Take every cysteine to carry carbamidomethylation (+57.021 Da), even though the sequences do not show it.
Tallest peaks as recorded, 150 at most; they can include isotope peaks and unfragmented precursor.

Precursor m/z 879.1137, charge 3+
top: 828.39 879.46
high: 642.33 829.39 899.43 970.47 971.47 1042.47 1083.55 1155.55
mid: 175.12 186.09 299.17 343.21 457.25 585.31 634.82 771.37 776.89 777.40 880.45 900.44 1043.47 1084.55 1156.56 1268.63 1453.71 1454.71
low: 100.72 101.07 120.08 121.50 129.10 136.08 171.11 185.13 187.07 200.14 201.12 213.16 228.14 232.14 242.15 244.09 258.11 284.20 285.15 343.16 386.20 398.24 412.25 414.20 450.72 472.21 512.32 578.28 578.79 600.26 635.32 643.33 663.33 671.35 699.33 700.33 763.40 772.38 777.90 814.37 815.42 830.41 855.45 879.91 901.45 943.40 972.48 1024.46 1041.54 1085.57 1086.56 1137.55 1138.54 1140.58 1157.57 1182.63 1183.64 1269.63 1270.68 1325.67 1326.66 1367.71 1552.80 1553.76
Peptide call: AGVDAGEVDEVILGQVLAAGEGQNPAR
How sure: secure
Modifications: none
Calculated monoisotopic mass: 2634.3249 Da
Precursor mass error: -2.1 ppm
Matched intensity: 75%
Backbone bonds with an ion: 22 of 26
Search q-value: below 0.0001
Order not shown by the fragments: A1-V3, G6-E7, P25-A26
Explained peaks:
m/z 828.39: y8+
m/z 970.47: y10+
m/z 899.43: y9+
m/z 1083.55: y11+
m/z 1155.55: b12+
m/z 829.39: y8+ isotope
m/z 642.33: y6+
m/z 1042.47: b11+
m/z 971.47: y10+ isotope
m/z 1156.56: b12+ isotope
m/z 900.44: y9+ isotope
m/z 1084.55: y11+ isotope
m/z 299.17: int. LGQ
m/z 771.37: y7+
m/z 1453.71: b15+
m/z 457.25: y4+
m/z 343.21: y3+
m/z 186.09: int. GQ
m/z 1043.47: b11+ isotope
m/z 1454.71: b15+ isotope
m/z 175.12: y1+
m/z 1268.63: b13+
m/z 585.31: y5+
m/z 943.40: b10+
m/z 1182.63: y12+
m/z 101.07: a2+
m/z 901.45: y9+ 2nd isotope
m/z 1325.67: b14+
m/z 972.48: y10+ 2nd isotope
m/z 699.33: b8+
m/z 1024.46: b11-H2O+
m/z 1157.57: b12+ 2nd isotope
m/z 185.13: int. LA
m/z 285.15: int. GQV
m/z 213.16: int. VI
m/z 1367.71: y14+
m/z 1183.64: y12+ isotope
m/z 1552.80: b16+
m/z 600.26: b7+
m/z 228.14: b3+
m/z 814.37: b9+
m/z 1137.55: b12-H2O+
m/z 414.20: b5+
m/z 171.11: int. LG
m/z 700.33: b8+ isotope
m/z 772.38: y7+ isotope
m/z 1269.63: b13+ isotope
m/z 244.09: int. DAG
m/z 187.07: int. DA
m/z 398.24: int. LGQV
m/z 284.20: int. ILG
m/z 412.25: int. ILGQ
m/z 200.14: a3+
m/z 386.20: a5+
m/z 343.16: b4+
m/z 258.11: int. AGE

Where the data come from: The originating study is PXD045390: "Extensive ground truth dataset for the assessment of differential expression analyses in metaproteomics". The protease used was trypsin. These are HCD spectra acquired on Orbitrap Exploris 480.